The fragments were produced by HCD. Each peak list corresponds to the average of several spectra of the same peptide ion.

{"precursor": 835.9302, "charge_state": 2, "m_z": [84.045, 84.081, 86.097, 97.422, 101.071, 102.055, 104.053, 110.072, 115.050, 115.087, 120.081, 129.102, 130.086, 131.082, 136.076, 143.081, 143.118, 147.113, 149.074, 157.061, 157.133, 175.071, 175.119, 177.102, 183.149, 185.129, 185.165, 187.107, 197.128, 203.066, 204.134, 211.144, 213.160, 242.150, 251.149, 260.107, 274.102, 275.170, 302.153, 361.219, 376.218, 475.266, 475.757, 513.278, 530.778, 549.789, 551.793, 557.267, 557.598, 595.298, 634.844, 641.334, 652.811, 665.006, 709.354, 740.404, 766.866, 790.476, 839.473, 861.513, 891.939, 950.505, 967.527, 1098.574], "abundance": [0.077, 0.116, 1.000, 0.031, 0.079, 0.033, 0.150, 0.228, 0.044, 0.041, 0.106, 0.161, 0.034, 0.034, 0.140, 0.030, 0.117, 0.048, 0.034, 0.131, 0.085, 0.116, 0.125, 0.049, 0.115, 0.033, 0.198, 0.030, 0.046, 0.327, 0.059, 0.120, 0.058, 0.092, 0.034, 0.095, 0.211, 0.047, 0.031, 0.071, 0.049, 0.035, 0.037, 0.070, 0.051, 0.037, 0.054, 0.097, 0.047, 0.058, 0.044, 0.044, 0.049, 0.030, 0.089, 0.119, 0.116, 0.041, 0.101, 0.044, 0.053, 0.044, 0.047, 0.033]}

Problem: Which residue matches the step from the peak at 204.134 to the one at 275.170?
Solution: Measured gap 71.036 versus residue mass 71.037: a match to alanine (A).

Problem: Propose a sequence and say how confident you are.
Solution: SDALGLM[Oxidation]QVVQHTAGK (firm)

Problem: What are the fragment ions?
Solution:
ion	m/z
y1	147.113
y2	204.134
y3	275.170
y4	376.218
y5	513.278
y6	641.334
y7	740.404
y8	839.473
y9	967.527
b2	203.066
b3	274.102
y1-H2O	129.102
y1-NH3	130.086
y2-NH3	187.107
y9-NH3	950.505
y9-H2O++	475.266
y9-NH3++	475.757
a2	175.071
int. AL-CO	157.133
int. AL	185.129
int. ALG	242.150
imm(Q-NH3)	84.045
imm(K-NH3)	84.081
imm(L/I)	86.097
imm(Q)	101.071
imm(M)	104.053
imm(H)	110.072

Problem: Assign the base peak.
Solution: That peak, m/z 86.097, is imm(L/I): the immonium ion of leucine or isoleucine.

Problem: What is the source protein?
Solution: Membrane-bound lytic murein transglycosylase C (mltC, P0C066), residues 228 to 243.

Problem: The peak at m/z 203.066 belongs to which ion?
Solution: The peak at m/z 203.066 is the ion b2, which here means the first 2 residues (SD), charge 1+.